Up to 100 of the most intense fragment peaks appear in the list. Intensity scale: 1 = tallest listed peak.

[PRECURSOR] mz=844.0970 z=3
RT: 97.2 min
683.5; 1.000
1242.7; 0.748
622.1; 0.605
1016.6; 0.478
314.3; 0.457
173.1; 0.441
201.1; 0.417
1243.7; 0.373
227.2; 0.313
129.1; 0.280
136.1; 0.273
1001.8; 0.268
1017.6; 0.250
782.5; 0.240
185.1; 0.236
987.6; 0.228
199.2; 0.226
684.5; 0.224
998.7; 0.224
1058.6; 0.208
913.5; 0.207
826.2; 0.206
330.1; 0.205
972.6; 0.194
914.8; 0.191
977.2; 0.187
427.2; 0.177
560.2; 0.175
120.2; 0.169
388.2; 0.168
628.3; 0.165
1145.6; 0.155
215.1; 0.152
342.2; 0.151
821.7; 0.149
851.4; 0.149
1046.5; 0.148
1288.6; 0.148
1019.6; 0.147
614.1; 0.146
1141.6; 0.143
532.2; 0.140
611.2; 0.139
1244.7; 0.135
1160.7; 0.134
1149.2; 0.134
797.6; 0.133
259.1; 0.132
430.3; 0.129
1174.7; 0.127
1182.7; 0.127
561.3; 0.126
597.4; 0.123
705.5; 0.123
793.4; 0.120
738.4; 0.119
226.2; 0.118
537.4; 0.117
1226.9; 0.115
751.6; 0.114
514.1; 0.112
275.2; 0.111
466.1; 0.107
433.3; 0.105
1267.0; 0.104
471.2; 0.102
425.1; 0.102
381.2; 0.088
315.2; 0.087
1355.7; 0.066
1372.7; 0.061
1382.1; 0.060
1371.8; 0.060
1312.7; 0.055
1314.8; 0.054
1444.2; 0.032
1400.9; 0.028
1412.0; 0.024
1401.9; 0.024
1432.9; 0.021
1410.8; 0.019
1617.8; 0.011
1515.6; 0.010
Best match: SILIDESTQATEPECMVPVVLGAK
Probability: 99%
Formula: C109H184N26O38S2
Explained intensity: 50%
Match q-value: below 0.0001
Protein's organism: Mus musculus
Measured neutral mass: 2529.269 Da
Order not shown by the fragments: S1-I2, D5-Q9, P18-V20, G22-K24
Labelled peaks: y3 = 275.2, y4 = 388.2, y7 = 683.5, y8 = 782.5, y9 = 913.5, y10 = 1016.6, y11 = 1145.6, y12 = 1242.7, y12²⁺ = 622.1, y13 = 1371.8, b2 = 201.1, b3 = 314.3, b4 = 427.2, b9 = 987.6, b10 = 1058.6, b12 = 1288.6, b15 = 1617.8, y1-H2O = 129.1, y10-H2O = 998.7, b11-H2O = 1141.6, a2 = 173.1, y7 iso1 = 684.5, y10 iso1 = 1017.6, y12 iso1 = 1243.7, y13 iso1 = 1372.7

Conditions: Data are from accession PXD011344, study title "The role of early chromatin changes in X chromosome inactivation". Species: Mus musculus. The study examines the order of chromatin and transcription changes during X chromosome loss of activity, induced by doxycycline-driven Xist expression in female mouse embryonic stem cells. To find HDAC3 interaction partners, anti-FLAG immunoprecipitations from endogenously 3xFLAG-tagged HDAC3 cells were compared with untagged parental cells by label-free mass spectrometry, in five replicates each. Conditions of this sample: strain: TX1072 female embryonic stem cell line or derived clone; material: embryonic stem cell nuclear extract; extract: anti-FLAG immunoprecipitation, on-bead digest. Enzyme used for proteolysis: trypsin. The instrument was Orbitrap Fusion, and the fragmentation method was HCD. Fragment masses are of low resolution, good to about 0.5 m/z.